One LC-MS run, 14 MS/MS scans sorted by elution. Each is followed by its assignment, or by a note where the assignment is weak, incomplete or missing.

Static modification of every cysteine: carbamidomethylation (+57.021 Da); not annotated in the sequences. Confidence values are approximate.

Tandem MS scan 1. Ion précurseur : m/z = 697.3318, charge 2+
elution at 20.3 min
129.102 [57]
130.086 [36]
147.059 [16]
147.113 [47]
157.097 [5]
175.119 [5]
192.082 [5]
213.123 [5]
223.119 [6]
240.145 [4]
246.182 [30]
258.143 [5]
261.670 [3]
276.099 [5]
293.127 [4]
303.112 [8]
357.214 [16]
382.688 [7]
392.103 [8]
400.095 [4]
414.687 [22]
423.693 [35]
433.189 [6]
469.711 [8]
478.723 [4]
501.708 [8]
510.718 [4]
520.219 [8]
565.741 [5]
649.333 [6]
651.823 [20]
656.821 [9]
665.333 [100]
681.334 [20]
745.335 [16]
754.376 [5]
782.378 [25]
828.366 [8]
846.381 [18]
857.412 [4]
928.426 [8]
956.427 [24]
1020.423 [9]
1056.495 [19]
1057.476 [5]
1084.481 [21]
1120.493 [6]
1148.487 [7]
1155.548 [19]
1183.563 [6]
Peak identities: none
Proposed peptide: no peptide assigned

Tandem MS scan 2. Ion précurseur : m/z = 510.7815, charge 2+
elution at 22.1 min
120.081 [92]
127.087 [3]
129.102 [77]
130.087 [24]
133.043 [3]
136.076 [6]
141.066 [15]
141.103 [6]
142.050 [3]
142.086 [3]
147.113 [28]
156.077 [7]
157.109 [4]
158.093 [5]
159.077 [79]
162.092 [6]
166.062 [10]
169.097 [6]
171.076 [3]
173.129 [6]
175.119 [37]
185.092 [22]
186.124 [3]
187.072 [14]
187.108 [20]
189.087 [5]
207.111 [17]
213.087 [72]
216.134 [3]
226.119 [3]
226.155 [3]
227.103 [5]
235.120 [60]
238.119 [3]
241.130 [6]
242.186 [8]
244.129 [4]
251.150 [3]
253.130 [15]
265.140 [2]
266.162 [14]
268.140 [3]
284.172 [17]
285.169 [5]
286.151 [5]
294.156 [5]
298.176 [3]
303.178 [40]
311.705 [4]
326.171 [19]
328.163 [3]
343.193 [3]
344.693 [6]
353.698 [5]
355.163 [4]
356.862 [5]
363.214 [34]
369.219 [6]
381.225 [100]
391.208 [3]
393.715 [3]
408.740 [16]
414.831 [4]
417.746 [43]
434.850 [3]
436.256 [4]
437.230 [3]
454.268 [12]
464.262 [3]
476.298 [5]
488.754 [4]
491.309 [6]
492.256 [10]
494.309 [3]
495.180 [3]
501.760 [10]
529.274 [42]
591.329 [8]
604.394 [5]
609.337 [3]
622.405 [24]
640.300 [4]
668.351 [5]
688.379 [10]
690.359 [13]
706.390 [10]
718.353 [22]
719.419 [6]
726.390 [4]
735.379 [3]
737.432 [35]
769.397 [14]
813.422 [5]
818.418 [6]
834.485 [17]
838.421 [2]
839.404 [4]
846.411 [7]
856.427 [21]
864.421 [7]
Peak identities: y1 = 147.113, y2 = 284.172, y3 = 381.225, y5 = 622.405, y5^2 = 311.705, y6 = 737.432, y6^2 = 369.219, y7 = 834.485, y7^2 = 417.746, b2 = 187.072, y1-H2O = 129.102, y1-NH3 = 130.087, y2-H2O = 266.162, y3-H2O = 363.214, y4-H2O = 491.309, y6-H2O = 719.419, y7-H2O^2 = 408.740, b8-H2O = 856.427, a2 = 159.077, int PDL = 326.171, int PDLK = 454.268, int LKPH = 476.298, int PDLKPH = 688.379
Proposed peptide: DAPDLKPHK, 70%
Probable co-eluting peptide: FSTRPEQR (2+, m/z 510.76): y1 = 175.119, y2 = 303.178, b4 = 492.256, y4 = 529.274, b6 = 718.353, b7 = 846.411

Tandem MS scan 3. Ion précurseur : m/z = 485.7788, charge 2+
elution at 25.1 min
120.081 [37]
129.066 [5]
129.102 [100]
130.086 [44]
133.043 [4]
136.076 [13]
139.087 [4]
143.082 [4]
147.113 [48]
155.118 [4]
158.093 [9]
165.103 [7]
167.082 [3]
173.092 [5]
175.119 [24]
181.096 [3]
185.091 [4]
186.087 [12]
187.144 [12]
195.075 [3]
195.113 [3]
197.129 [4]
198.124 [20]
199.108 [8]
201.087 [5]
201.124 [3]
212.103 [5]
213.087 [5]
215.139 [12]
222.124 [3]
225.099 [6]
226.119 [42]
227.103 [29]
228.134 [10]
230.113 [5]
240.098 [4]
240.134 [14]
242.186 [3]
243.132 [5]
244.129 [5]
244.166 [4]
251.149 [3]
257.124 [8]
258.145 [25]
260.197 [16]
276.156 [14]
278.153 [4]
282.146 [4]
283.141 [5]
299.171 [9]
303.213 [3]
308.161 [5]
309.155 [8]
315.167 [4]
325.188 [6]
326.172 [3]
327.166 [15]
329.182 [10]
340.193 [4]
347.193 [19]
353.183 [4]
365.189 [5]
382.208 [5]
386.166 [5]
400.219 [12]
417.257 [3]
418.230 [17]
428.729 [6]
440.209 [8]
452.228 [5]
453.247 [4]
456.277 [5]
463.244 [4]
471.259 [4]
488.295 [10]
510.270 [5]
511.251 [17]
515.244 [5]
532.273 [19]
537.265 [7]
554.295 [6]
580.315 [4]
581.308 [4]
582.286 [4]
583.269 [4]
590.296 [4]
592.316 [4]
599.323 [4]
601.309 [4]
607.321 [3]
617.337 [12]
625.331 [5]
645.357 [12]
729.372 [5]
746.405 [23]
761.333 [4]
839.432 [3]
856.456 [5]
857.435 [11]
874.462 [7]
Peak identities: y1 = 147.113, y2 = 278.153, y5 = 592.316, y6 = 729.372, y6^2 = 365.189, b2 = 242.186, b5 = 580.315, y1-H2O = 129.102, y1-NH3 = 130.086
Proposed peptide: KLHSNIMK, 60%

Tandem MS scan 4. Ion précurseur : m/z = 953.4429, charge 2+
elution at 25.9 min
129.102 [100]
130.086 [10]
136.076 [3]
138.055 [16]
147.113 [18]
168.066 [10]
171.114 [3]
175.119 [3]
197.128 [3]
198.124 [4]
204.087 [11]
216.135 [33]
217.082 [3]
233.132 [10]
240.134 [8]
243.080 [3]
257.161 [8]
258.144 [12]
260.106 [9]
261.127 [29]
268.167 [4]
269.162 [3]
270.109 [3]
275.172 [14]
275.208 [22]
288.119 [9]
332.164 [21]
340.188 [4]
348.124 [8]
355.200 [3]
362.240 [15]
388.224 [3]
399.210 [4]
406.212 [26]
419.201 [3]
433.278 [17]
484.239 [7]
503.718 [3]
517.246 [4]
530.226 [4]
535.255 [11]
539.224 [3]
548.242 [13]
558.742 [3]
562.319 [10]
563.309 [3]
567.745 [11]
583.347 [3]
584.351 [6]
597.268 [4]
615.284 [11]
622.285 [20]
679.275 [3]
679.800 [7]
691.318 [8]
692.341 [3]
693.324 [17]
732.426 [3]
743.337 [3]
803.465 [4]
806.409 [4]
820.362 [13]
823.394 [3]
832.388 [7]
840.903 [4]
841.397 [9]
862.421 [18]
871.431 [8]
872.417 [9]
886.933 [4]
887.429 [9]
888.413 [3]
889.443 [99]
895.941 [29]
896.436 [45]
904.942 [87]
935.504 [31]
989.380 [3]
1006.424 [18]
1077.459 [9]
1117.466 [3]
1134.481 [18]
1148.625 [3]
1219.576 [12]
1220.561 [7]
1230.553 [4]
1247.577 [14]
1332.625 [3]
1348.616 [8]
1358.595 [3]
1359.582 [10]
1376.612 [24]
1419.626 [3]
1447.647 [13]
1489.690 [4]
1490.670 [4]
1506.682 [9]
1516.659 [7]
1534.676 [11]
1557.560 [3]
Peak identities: none
Proposed peptide: unidentified

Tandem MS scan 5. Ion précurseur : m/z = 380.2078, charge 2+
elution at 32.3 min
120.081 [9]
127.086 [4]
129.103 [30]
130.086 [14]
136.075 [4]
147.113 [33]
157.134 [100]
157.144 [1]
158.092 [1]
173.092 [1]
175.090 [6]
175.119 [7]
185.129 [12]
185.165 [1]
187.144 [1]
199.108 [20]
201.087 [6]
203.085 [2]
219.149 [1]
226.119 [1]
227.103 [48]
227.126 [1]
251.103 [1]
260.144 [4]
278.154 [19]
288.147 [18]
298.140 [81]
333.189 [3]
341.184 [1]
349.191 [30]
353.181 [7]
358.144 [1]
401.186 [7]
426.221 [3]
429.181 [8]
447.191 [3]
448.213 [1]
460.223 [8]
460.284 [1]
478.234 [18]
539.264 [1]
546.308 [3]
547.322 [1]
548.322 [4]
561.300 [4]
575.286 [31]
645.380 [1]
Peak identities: y1 = 147.113, y2 = 278.154, y3 = 349.191, y4 = 478.234, y5 = 575.286, y5^2 = 288.147, b2 = 185.129, y1-H2O = 129.103, y1-NH3 = 130.086, y2-H2O = 260.144, y4-H2O = 460.223, a2 = 157.134, int EA-CO = 173.092, int AM-CO = 175.090, int PE-CO = 199.108, int EA = 201.087, int AM = 203.085, int PE = 227.103, int PEA = 298.140, int PEAM = 429.181
Proposed peptide: ALPEAMK, 85%
Mods: none | Elemental formula: C33H58N8O10S | Organism: Treponema denticola

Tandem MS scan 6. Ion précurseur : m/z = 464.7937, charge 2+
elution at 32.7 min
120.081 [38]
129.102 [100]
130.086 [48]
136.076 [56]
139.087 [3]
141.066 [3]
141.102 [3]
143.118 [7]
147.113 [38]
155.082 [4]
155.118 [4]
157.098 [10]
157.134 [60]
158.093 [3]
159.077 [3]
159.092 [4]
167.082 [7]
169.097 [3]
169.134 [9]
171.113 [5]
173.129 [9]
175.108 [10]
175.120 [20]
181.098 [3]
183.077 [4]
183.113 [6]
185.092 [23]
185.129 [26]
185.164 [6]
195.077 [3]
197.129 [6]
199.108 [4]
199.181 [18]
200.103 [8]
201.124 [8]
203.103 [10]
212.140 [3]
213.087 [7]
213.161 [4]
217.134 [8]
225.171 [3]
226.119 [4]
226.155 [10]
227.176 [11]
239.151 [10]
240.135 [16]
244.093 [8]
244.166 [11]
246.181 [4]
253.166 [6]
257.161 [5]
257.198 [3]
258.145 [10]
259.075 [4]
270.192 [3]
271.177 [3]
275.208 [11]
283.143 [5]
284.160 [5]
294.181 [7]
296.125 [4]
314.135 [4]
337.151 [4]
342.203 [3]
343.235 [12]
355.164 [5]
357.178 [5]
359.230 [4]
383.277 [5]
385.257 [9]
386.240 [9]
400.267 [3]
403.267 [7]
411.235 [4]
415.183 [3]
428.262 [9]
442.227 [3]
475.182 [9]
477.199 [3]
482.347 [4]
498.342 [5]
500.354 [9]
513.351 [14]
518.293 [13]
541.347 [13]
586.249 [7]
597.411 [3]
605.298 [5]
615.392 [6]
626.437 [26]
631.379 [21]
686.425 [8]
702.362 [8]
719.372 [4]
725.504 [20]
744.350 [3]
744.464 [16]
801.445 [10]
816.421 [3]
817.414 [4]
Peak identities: y1 = 147.113, y2 = 275.208, y3 = 403.267, y4 = 518.293, y5 = 631.379, y6 = 744.464, b2 = 185.129, y1-H2O = 129.102, y1-NH3 = 130.086, y2-H2O = 257.198, y3-H2O = 385.257, y3-NH3 = 386.240, a2 = 157.134, int LLD = 342.203, int LDQ = 357.178
Proposed peptide: ALLLDQKK, 95%
Mods: none | Elemental formula: C42H77N11O12 | Organism: Treponema denticola

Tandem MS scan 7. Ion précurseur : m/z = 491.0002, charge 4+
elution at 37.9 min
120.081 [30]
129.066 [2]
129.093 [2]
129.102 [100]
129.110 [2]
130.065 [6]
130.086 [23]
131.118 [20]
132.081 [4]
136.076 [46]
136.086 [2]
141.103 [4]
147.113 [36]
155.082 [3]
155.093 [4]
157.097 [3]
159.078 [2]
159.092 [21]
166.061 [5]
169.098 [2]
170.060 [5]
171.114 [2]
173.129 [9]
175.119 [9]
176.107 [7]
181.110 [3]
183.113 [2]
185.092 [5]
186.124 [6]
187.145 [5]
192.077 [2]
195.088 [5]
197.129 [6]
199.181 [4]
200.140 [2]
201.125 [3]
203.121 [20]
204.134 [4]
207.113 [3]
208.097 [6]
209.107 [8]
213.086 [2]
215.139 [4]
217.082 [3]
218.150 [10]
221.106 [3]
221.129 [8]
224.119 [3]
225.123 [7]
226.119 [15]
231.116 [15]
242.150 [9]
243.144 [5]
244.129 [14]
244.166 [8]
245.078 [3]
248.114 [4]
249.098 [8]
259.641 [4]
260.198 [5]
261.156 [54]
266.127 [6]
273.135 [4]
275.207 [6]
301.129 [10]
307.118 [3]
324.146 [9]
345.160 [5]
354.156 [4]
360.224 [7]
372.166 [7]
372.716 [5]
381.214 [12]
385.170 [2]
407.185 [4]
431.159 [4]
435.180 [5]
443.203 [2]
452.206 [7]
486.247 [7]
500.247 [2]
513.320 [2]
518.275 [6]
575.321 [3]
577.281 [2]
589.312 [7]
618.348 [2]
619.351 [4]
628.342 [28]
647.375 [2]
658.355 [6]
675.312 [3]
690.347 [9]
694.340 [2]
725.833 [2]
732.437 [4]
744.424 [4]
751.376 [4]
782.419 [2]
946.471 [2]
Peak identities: y1 = 147.113, y2 = 218.150, y3 = 381.214, y4 = 518.275, y4^2 = 259.641, y5 = 589.312, y8 = 946.471, b2 = 242.150, y1-H2O = 129.102, y1-NH3 = 130.086, y2-H2O = 200.140, y2-NH3 = 201.125, y12-NH3^2 = 690.347, b2-NH3 = 225.123, int AHY = 372.166, int AHYA = 443.203, int QWH = 452.206, immonium Y = 136.076, immonium W = 159.092
Proposed peptide: LQWHQHGKDELAHYAK, 90%
Mods: none | Elemental formula: C89H129N27O24 | Organism: Treponema denticola

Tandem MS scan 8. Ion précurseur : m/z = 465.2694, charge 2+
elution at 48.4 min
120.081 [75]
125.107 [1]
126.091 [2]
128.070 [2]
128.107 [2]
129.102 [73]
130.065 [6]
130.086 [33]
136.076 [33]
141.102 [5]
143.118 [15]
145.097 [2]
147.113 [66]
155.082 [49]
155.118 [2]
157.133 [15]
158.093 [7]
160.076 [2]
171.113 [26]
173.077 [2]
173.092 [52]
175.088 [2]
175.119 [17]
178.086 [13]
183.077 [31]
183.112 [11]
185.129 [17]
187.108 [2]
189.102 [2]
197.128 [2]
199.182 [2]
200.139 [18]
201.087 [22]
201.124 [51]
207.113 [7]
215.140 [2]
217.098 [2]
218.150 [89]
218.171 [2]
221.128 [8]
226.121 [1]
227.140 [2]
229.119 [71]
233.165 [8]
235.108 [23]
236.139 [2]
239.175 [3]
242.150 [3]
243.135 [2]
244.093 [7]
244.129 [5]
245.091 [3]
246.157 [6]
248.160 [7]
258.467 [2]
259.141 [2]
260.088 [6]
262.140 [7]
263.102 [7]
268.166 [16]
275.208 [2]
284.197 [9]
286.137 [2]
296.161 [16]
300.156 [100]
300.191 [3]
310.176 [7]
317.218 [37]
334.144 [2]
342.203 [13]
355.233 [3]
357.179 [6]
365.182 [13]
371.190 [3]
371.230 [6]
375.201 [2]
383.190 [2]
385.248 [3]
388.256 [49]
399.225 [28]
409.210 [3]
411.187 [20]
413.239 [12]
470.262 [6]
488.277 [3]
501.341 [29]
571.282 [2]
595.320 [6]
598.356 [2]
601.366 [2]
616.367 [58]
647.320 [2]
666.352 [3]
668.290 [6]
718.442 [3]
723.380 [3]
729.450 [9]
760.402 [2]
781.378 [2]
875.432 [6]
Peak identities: y1 = 147.113, y2 = 218.150, y3 = 317.218, y4 = 388.256, y5 = 501.341, y6 = 616.367, y7 = 729.450, b2 = 201.087, y1-H2O = 129.102, y1-NH3 = 130.086, y2-H2O = 200.139, y2-NH3 = 201.124, y3-NH3 = 300.191, y4-NH3 = 371.230, y6-H2O = 598.356, b2-H2O = 183.077, b3-H2O = 296.161, b4-H2O = 411.187, a2 = 173.092, int AV-CO = 143.118, int AI-CO = 157.133, int AV = 171.113, int AI = 185.129, int ID = 229.119, int AVA = 242.150, int IAV = 284.197, int AID = 300.156, int IDI = 342.203, int IAVA = 355.233, int DIAV = 399.225, int AIDI = 413.239
Proposed peptide: EAIDIAVAK, 99%
Mods: none | Elemental formula: C41H72N10O14 | Organism: Treponema denticola

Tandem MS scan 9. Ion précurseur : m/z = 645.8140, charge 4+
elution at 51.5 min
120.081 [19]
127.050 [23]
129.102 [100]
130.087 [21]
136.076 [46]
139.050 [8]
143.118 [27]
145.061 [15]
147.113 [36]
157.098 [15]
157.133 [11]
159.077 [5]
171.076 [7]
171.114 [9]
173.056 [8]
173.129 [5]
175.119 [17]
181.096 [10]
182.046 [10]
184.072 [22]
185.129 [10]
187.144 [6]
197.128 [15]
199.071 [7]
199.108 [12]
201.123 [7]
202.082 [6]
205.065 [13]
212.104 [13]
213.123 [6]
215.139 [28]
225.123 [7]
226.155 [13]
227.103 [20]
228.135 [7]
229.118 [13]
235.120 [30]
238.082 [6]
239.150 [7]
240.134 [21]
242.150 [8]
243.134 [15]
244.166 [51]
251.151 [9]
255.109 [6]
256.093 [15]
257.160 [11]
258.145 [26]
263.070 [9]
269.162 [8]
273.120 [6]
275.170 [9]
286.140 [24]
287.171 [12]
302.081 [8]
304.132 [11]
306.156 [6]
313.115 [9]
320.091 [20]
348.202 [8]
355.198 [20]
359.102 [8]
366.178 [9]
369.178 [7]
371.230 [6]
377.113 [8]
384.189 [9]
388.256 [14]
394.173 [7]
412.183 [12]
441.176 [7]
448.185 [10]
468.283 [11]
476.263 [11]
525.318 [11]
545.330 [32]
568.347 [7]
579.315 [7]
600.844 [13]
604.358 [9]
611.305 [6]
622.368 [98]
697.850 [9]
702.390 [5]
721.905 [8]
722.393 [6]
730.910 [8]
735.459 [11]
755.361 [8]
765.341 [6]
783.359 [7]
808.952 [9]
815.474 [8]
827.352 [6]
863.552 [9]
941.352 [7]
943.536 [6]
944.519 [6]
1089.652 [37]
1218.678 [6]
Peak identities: y1 = 147.113, y2 = 244.166, y5 = 568.347, y12^2 = 697.850, b2 = 145.061, b3 = 202.082, y1-H2O = 129.102, y1-NH3 = 130.087, y2-H2O = 226.155, b2-H2O = 127.050, b3-H2O = 184.072, immonium Y = 136.076
Proposed peptide: GSGLEGSQGYLHPAHPM(+15.99)YNPNLPK, 90%
Mods: oxidation on M17 | Elemental formula: C114H170N32O35S | Organism: Treponema denticola
Probable co-eluting peptide: GDM(+15.99)GVEIEPEKIPHLQK (3+, m/z 646.00): b2 = 173.056, y2 = 275.170, b3 = 320.091, b4 = 377.113, y3 = 388.256, y4 = 525.318, y5 = 622.368, y7 = 863.552

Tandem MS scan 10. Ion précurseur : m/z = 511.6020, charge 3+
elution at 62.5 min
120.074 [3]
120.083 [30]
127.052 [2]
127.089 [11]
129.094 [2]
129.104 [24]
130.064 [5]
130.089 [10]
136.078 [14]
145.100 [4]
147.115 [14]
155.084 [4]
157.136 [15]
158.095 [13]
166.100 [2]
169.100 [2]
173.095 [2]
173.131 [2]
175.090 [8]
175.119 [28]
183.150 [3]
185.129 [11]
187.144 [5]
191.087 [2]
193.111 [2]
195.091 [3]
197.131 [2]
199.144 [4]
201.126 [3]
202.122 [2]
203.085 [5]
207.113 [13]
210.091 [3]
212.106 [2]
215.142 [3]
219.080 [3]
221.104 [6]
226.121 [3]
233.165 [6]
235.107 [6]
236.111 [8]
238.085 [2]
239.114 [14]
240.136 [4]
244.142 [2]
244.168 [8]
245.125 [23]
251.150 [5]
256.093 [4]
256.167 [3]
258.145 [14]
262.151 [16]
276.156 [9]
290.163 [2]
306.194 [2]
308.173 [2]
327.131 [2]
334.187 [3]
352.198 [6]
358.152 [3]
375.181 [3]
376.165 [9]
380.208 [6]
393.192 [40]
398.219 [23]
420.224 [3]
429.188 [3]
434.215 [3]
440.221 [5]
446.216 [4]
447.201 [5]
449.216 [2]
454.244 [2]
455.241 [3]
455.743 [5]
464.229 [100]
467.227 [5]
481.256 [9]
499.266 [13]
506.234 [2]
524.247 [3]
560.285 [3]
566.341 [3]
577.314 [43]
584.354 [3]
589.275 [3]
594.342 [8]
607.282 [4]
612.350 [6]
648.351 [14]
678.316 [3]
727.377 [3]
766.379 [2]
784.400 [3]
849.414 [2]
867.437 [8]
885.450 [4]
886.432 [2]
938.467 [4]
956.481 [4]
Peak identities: none
Proposed peptide: unassigned

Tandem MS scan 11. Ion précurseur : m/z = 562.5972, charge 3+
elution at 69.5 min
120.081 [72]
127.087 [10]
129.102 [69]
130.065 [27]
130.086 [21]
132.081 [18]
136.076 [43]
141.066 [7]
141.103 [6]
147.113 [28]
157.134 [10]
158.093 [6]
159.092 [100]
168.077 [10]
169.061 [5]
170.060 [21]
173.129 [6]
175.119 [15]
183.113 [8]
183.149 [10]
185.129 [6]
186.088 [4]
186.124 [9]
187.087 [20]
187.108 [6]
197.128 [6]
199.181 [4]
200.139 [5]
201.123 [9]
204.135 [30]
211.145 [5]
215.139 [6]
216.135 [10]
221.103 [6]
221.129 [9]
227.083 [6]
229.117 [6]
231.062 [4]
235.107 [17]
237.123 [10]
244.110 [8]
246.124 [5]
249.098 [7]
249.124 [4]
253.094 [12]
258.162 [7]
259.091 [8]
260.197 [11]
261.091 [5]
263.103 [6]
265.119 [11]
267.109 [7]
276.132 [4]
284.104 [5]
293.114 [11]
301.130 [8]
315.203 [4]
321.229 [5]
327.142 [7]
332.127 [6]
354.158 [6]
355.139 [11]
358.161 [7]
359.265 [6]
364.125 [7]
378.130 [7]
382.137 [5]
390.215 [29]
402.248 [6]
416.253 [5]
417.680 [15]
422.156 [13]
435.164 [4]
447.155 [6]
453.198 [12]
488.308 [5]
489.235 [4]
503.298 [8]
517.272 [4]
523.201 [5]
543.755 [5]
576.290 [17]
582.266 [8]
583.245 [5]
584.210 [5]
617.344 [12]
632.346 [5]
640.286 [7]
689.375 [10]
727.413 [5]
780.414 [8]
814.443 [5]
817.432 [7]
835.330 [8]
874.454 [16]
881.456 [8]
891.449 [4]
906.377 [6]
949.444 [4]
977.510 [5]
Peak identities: y1 = 147.113, y2 = 204.135, y3 = 390.215, y4 = 503.298, y5 = 632.346, y8 = 949.444, y9^2 = 543.755, b2 = 186.088, y1-H2O = 129.102, y1-NH3 = 130.086, y2-H2O = 186.124, y2-NH3 = 187.108, b2-H2O = 168.077, b2-NH3 = 169.061, b3-H2O = 354.158, b3-NH3 = 355.139, b5-H2O = 582.266, b7-H2O^2 = 417.680, b8-NH3 = 906.377, b8-H2O^2 = 453.198, a2 = 158.093, int AME = 332.127, int EHD-H2O = 364.125, int EHD = 382.137, int DAME = 447.155, immonium W = 159.092
Proposed peptide: QGWVEHDAMEIWGK, 99%
Mods: none | Elemental formula: C76H108N20O22S | Organism: Treponema denticola

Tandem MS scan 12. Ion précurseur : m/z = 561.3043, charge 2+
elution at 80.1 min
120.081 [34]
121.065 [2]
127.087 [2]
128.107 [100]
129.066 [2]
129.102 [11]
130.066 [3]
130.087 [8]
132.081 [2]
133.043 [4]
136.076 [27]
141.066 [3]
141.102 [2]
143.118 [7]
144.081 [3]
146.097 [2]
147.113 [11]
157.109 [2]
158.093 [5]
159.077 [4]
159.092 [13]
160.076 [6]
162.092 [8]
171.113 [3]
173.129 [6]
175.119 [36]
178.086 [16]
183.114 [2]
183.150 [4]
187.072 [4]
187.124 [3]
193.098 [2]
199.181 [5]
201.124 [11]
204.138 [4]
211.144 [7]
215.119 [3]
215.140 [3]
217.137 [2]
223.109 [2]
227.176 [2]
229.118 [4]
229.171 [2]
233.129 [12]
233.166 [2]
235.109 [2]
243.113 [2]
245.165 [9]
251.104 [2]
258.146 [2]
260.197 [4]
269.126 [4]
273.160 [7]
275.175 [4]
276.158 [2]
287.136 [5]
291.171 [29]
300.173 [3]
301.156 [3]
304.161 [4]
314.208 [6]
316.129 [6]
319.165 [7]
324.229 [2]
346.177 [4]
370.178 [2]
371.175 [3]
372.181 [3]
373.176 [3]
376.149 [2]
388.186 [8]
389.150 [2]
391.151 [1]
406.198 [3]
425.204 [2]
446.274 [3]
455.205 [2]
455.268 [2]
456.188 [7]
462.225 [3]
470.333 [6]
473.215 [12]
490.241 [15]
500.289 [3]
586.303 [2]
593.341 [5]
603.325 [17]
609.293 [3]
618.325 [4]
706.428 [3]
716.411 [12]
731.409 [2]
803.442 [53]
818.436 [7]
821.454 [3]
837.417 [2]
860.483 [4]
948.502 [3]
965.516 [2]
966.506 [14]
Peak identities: none
Proposed peptide: unassigned

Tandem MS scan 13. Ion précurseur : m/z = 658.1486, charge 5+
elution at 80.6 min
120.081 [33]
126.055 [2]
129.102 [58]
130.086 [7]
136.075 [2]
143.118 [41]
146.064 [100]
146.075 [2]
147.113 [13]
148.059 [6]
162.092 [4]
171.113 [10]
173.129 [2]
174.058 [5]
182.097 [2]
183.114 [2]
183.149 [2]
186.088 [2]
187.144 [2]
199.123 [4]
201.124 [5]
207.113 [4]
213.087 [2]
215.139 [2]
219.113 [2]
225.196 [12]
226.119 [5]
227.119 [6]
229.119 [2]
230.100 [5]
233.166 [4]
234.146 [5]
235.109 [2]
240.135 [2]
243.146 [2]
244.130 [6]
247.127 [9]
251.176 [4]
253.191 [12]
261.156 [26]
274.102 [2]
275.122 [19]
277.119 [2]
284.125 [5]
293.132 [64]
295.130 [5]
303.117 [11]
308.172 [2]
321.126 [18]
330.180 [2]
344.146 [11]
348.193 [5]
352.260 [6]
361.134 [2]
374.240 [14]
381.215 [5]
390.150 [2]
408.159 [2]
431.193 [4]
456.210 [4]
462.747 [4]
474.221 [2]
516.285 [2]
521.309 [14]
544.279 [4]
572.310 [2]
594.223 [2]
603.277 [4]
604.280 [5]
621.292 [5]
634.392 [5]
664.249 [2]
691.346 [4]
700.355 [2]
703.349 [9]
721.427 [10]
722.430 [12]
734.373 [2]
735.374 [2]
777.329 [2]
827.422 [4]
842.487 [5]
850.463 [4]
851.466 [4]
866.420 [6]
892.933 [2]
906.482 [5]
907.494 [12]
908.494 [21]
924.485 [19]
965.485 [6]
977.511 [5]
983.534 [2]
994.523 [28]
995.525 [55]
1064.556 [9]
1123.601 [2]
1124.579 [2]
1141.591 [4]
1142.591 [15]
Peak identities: y1 = 147.113, y2 = 234.146, y3 = 381.215, y7 = 827.422, y8 = 924.485, y8^2 = 462.747, y16^2 = 892.933, b2 = 171.113, b9 = 983.534, y1-H2O = 129.102, y1-NH3 = 130.086, y8-H2O = 906.482, b16-H2O^2 = 851.466, b17-NH3^2 = 908.494, a2 = 143.118, immonium F = 120.081
Proposed peptide: GILDDVKEIIGLHVGCISDEAKPGEFLFSK, 85%
Mods: only the fixed ones | Elemental formula: C148H236N36O46S | Organism: Treponema denticola

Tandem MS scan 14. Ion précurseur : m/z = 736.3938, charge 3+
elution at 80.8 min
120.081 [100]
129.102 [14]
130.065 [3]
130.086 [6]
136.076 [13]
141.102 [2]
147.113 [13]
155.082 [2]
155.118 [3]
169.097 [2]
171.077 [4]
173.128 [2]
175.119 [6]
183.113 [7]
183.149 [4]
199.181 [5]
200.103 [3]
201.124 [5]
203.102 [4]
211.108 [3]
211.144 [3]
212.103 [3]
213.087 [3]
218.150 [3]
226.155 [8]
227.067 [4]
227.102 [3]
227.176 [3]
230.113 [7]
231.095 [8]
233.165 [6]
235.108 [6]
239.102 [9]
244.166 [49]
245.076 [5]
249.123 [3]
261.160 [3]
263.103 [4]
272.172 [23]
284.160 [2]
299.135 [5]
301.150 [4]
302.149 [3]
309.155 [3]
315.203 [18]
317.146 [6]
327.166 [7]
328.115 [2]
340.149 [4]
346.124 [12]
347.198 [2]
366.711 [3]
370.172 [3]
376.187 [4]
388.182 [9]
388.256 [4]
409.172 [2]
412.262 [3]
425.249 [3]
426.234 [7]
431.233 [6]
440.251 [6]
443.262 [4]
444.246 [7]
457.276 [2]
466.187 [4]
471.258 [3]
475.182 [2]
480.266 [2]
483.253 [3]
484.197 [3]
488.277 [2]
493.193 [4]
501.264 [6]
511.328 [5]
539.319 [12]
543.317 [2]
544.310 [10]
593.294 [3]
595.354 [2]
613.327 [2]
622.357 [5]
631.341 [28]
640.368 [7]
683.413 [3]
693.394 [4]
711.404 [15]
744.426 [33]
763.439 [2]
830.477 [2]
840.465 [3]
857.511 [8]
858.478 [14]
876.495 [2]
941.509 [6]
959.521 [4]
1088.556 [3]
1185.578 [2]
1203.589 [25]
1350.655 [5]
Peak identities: none
Proposed peptide: no confident match

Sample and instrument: Biological source: Treponema denticola ATCC 35405. Conditions of this sample: strain: ATCC 35405. Enzyme used for proteolysis: trypsin. Acquisition: HCD on Q Exactive.